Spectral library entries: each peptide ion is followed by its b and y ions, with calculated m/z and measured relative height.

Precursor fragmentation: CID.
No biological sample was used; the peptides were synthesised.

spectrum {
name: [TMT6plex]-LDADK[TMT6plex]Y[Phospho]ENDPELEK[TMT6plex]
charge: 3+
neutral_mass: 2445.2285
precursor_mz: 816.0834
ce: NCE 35
No.;m/z;intensité;attribution
1;343.254;200;b1
2;376.276;1100;y1
3;458.281;1200;b2
4;501.305;300;b5 2+
5;505.318;300;y2
6;529.318;300;b3
7;618.402;800;y3
8;622.820;200;b6 2+
9;644.345;1200;b4
10;687.341;700;b7 2+
11;723.324;100;y9 2+
12;744.363;1000;b8 2+
13;747.445;300;y4
14;801.876;10000;b9 2+
15;844.498;7700;y5
16;850.403;100;b10 2+
17;901.953;1600;y10 2+
18;914.924;500;b11 2+
19;959.525;800;y6
20;971.466;200;b12 2+
21;994.985;1500;y12 2+
22;1035.987;500;b13 2+
23;1052.498;300;y13 2+
24;1073.568;300;y7
25;1445.640;100;y9
}

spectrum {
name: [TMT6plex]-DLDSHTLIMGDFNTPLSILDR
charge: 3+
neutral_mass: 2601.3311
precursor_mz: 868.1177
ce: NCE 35
No.;m/z;intensité;attribution
1;290.146;400;y2
2;345.197;300;b1
3;358.719;200;y6 2+
4;399.203;700;b5 2+
5;403.230;900;y3
6;449.727;3201;b6 2+
7;458.281;200;b2
8;506.269;5400;b7 2+
9;516.314;500;y4
10;562.811;10000;b8 2+
11;573.308;4600;b3
12;588.325;200;y10 2+
13;603.346;1500;y5
14;628.331;3999;b9 2+
15;645.838;400;y11 2+
16;656.842;1400;b10 2+
17;660.340;1100;b4
18;674.349;200;y12 2+
19;714.356;8701;b11 2+
20;716.430;800;y6
21;739.869;600;y13 2+
22;787.890;3301;b12 2+
23;796.411;700;y14 2+
24;797.399;1300;b5
25;813.483;7998;y7
26;844.911;5498;b13 2+
27;852.953;1100;y15 2+
28;895.435;2500;b14 2+
29;898.447;500;b6
30;903.477;200;y16 2+
31;914.531;2900;y8
32;943.961;400;b15 2+
33;972.006;300;y17 2+
34;1000.503;1500;b16 2+
35;1011.531;1801;b7
36;1015.522;1801;y18 2+
37;1028.573;3799;y9
38;1044.020;1000;b17 2+
39;1073.036;200;y19 2+
40;1100.562;900;b18 2+
41;1124.615;1700;b8
42;1129.578;100;y20 2+
43;1157.104;800;b19 2+
44;1175.642;2500;y10
45;1214.617;1200;b20 2+
46;1255.655;400;b9
47;1290.669;1500;y11
48;1312.677;100;b10
49;1347.690;4700;y12
50;1427.704;300;b11
51;1478.731;3000;y13
52;1574.772;200;b12
53;1591.815;800;y14
54;1704.899;100;y15
}

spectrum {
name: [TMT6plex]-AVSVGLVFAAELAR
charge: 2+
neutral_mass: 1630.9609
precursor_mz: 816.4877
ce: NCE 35
No.;m/z;intensité;attribution
1;301.207;3501;b1
2;359.240;1400;y3
3;389.216;100;y7 2+
4;400.276;3899;b2
5;438.751;800;y8 2+
6;487.308;4500;b3
7;488.283;1000;y4
8;495.293;200;y9 2+
9;523.803;200;y10 2+
10;559.320;900;y5
11;573.338;500;y11 2+
12;586.376;3000;b4
13;616.854;200;y12 2+
14;630.357;1500;y6
15;643.398;3701;b5
16;666.388;400;y13 2+
17;756.482;5601;b6
18;777.425;3401;y7
19;855.550;5098;b7
20;876.494;3101;y8
21;989.578;1899;y9
22;1002.619;2300;b8
23;1046.599;10000;y10
24;1073.656;1700;b9
25;1144.693;1200;b10
26;1145.668;3601;y11
27;1232.700;7798;y12
28;1273.735;1899;b11
29;1331.768;4600;y13
30;1386.819;700;b12
31;1457.857;1300;b13
}

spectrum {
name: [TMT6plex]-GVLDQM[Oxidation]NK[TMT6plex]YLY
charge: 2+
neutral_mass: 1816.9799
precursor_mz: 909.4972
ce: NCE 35
No.;m/z;intensité;attribution
1;287.192;400;b1
2;386.260;1200;b2
3;499.344;1200;b3
4;614.371;10000;b4
5;680.887;1700;b8 2+
6;716.871;1100;y9 2+
7;742.430;1000;b5
8;762.418;4900;b9 2+
9;815.486;600;y4
10;818.960;8901;b10 2+
11;889.465;200;b6
12;929.529;900;y5
13;1003.508;300;b7
14;1076.565;400;y6
15;1204.623;4600;y7
16;1319.650;1000;y8
17;1432.734;700;y9
18;1531.803;100;y10
}

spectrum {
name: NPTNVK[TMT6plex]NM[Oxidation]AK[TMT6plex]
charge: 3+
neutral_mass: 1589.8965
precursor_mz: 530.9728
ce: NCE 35
No.;m/z;intensité;attribution
1;212.103;400;b2
2;297.678;200;y3 2+
3;313.151;400;b3
4;354.699;400;y4 2+
5;376.276;2000;y1
6;427.194;1300;b4
7;442.264;1899;b6 2+
8;447.313;2800;y2
9;499.285;10000;b7 2+
10;526.262;200;b5
11;572.803;1300;b8 2+
12;582.862;2100;y6 2+
13;594.348;900;y3
14;608.321;900;b9 2+
15;639.884;4199;y7 2+
16;690.408;1400;y8 2+
17;708.391;1600;y4
18;738.934;100;y9 2+
}

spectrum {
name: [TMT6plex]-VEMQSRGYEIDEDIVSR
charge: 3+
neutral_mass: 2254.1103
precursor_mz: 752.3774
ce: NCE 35
No.;m/z;intensité;attribution
1;329.239;300;b1
2;361.219;100;y3
3;458.281;800;b2
4;474.303;3301;y4
5;480.760;700;b6 2+
6;509.271;100;b7 2+
7;589.330;1100;y5
8;590.803;400;b8 2+
9;619.799;100;y10 2+
10;655.324;2100;b9 2+
11;711.866;600;b10 2+
12;717.380;900;b4
13;718.373;3000;y6
14;726.360;100;y12 2+
15;769.876;5000;y13 2+
16;804.412;200;b5
17;833.400;1600;y7
18;891.414;10000;b13 2+
19;899.425;1200;y15 2+
20;946.484;1100;y8
21;947.956;1300;b14 2+
22;963.947;1200;y16 2+
23;997.491;900;b15 2+
24;1041.007;700;b16 2+
25;1075.527;300;y9
26;1238.590;100;y10
27;1295.611;600;y11
}

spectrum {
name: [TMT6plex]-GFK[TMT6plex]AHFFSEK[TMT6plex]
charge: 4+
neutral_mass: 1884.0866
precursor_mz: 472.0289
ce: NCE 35
No.;m/z;intensité;attribution
1;287.192;200;b1
2;296.679;200;y3 2+
3;333.876;4500;b5 3+
4;370.213;500;y4 2+
5;376.276;1801;y1
6;382.899;7998;b6 3+
7;396.263;200;b3 2+
8;431.781;8398;b4 2+
9;434.260;700;b2
10;443.747;400;y5 2+
11;460.932;1600;b8 3+
12;500.311;10000;b5 2+
13;503.947;1200;b9 3+
14;505.318;1700;y2
15;573.845;2100;b6 2+
16;592.350;6802;y3
17;647.379;500;b7 2+
18;690.895;100;b8 2+
19;739.419;2300;y4
20;886.487;100;y5
}

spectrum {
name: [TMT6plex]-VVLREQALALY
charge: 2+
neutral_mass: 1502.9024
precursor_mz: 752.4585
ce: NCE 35
No.;m/z;intensité;attribution
1;295.165;200;y2
2;329.239;400;b1
3;413.771;100;b5 2+
4;428.307;300;b2
5;477.800;300;b6 2+
6;513.319;900;b7 2+
7;541.391;300;b3
8;569.861;3201;b8 2+
9;605.379;10000;b9 2+
10;661.922;8398;b10 2+
11;697.492;100;b4
12;826.535;200;b5
13;954.593;200;b6
14;963.526;200;y8
15;1025.630;400;b7
16;1076.610;400;y9
17;1138.715;600;b8
18;1175.678;800;y10
19;1209.752;1100;b9
20;1322.836;100;b10
}

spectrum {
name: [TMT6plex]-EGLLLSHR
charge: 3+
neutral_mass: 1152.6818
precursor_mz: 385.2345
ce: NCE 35
No.;m/z;intensité;attribution
1;156.593;465;y2 2+
2;175.119;1395;y1
3;200.109;1163;y3 2+
4;256.651;4302;y4 2+
5;312.178;1744;y2
6;313.193;2325;y5 2+
7;359.213;116;b1
8;399.210;10000;y3
9;416.234;1047;b2
10;490.292;465;b7 2+
11;512.294;7441;y4
12;529.318;9536;b3
13;625.378;581;y5
14;642.402;8374;b4
15;755.486;581;b5
}

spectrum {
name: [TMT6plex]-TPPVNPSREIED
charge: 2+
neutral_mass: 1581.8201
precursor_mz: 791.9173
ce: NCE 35
No.;m/z;intensité;attribution
1;331.218;3799;b1
2;525.323;100;b3
3;529.759;100;y9 2+
4;539.814;900;b8 2+
5;578.286;500;y10 2+
6;604.335;1500;b9 2+
7;624.392;800;b4
8;626.812;9399;y11 2+
9;660.877;1000;b10 2+
10;661.315;1300;y5
11;725.399;10000;b11 2+
12;738.435;2100;b5
13;748.347;1801;y6
14;845.400;1600;y7
15;922.520;200;b7
16;959.443;900;y8
17;1058.511;400;y9
18;1078.621;200;b8
19;1155.564;900;y10
20;1252.617;6201;y11
}

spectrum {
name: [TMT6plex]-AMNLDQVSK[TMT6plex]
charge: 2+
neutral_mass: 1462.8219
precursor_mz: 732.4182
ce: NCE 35
No.;m/z;intensité;attribution
1;301.207;1400;b1
2;376.276;1300;y1
3;432.248;1100;b2
4;463.308;3899;y2
5;546.291;2000;b3
6;562.376;1300;y3
7;659.375;1801;b4
8;690.435;8398;y4
9;774.402;10000;b5
10;805.462;2300;y5
11;902.460;1899;b6
12;918.546;1100;y6
13;1001.529;2400;b7
14;1032.589;1700;y7
15;1088.561;1000;b8
16;1163.629;1600;y8
}

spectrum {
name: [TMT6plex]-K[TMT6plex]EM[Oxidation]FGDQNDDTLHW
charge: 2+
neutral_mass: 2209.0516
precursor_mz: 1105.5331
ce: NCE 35
No.;m/z;intensité;attribution
1;342.156;2084;y2
2;455.240;417;y3
3;556.288;2084;y4
4;587.428;1666;b1
5;671.315;3333;y5
6;716.471;2500;b2
7;770.379;2084;b9 2+
8;786.342;833;y6
9;827.893;3333;b10 2+
10;863.506;833;b3
11;878.417;3750;b11 2+
12;900.385;417;y7
13;934.959;6665;b12 2+
14;1003.488;10000;b13 2+
15;1010.575;3333;b4
16;1028.443;5000;y8
17;1067.596;833;b5
18;1143.470;417;y9
19;1182.623;9165;b6
20;1200.492;833;y10
21;1310.682;833;b7
22;1347.560;833;y11
23;1424.724;417;b8
24;1494.595;833;y12
25;1539.751;3333;b9
26;1654.778;2917;b10
27;1755.826;417;b11
28;1868.910;2500;b12
}

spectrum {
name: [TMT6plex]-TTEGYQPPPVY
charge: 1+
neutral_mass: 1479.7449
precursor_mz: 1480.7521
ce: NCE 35
No.;m/z;intensité;attribution
1;475.255;300;y4
2;561.308;600;b3
3;572.308;1100;y5
4;618.330;600;b4
5;781.393;1801;b5
6;909.452;10000;b6
7;1006.504;1100;b7
8;1103.557;200;b8
9;1299.678;1700;b10
}